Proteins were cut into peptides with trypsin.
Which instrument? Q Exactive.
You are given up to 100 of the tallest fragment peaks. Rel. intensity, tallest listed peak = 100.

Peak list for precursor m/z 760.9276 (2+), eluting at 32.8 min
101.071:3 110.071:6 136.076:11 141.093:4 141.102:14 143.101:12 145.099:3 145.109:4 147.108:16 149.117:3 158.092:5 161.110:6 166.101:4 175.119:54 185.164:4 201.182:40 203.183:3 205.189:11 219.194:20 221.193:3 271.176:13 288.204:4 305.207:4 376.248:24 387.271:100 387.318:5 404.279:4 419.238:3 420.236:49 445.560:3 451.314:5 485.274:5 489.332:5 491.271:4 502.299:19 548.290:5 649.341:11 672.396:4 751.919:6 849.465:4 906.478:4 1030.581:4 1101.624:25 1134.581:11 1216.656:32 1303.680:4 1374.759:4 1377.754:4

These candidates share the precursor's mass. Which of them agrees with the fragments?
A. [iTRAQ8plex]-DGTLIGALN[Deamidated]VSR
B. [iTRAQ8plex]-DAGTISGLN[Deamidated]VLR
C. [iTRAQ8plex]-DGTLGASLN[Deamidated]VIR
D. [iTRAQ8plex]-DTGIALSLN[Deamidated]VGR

B

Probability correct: 90%
Peak annotations:
- 158.092: y1-NH3
- 175.119: y1
- 271.176: y2-NH3
- 288.204: y2
- 387.271: y3
- 420.236: b1
- 485.274: y4-NH3
- 491.271: b2
- 502.299: y4
- 548.290: b3
- 649.341: b4
- 672.396: y6
- 751.919: precursor-H2O²⁺
- 849.465: b6
- 906.478: b7
- 1030.581: y10
- 1101.624: y11
- 1134.581: b9
- 1216.656: b10-NH3